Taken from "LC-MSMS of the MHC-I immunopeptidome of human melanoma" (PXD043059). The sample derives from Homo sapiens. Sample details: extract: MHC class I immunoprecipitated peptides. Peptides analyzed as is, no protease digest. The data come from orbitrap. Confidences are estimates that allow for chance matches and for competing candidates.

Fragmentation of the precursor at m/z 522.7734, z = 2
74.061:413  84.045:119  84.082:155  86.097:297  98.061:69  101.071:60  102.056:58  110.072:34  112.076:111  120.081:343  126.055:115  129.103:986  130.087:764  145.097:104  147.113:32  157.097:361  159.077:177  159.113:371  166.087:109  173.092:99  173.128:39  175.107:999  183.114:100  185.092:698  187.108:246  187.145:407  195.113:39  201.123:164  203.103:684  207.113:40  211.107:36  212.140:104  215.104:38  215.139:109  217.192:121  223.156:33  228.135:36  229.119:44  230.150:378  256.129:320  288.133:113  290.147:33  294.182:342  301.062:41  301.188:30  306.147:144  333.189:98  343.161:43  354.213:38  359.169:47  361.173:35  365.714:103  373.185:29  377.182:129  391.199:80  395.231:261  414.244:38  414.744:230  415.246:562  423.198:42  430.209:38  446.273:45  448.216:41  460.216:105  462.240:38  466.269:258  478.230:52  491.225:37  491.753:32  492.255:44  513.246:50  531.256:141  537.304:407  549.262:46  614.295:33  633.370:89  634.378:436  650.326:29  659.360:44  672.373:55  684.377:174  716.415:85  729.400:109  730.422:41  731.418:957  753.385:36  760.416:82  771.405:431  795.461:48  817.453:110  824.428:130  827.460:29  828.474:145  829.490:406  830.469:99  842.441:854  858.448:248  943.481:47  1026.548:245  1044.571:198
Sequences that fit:
  TTASFAATKF, very strong
Mods: none
Chemical formula: C48H73N11O15
Precursor error: +3.3 ppm
Matched intensity: 39%
Bond coverage: 8 of 9
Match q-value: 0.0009
Protein: Protein Tob2 (TOB2, Q14106)
Position in protein: 177-186
Species: Homo sapiens
Neutral mass: 1043.532 Da
Order not shown by the fragments: none
Fragment ions:
74.061,a(1)+
84.082,immonium K-NH3
120.081,immonium F
166.087,y(1)+
175.107,a(2)+
185.092,b(2)-H2O+
203.103,b(2)+
256.129,b(3)-H2O+
288.133,int(ASF-H2O)
294.182,y(2)+
301.188,int(ATK)
306.147,int(ASF)
343.161,b(4)-H2O+
361.173,b(4)+
377.182,int(ASFA)
391.199,int(FAAT)
395.231,y(3)+
466.269,y(4)+
537.304,y(5)+
684.377,y(6)+
771.405,y(7)+
824.428,y(8)-H2O+
842.441,y(8)+